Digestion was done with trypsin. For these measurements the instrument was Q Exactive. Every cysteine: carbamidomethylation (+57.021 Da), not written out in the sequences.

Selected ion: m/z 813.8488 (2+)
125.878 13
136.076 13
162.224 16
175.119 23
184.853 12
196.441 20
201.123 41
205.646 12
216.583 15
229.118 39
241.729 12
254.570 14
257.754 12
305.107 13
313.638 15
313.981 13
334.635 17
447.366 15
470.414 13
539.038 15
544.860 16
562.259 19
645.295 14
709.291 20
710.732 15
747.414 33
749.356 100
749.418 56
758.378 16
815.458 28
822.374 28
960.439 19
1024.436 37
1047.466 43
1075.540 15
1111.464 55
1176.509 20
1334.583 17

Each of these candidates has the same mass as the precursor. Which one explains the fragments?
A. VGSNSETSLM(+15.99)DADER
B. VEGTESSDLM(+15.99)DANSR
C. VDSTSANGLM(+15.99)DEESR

B
The counts of b and y ions that match are 1 for A, 7 for B and 1 for C.

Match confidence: 99%
Fragment ions: 175.119 y1+, 201.123 a2+, 229.118 b2+, 562.259 y5+, 645.295 y6-CH4SO+, 709.291 y6+, 758.378 y7-CH4SO+, 822.374 y7+, 960.439 y9-CH4SO+, 1024.436 y9+, 1047.466 y10-CH4SO+, 1111.464 y10+, 1176.509 y11-CH4SO+, 1334.583 y13-CH4SO+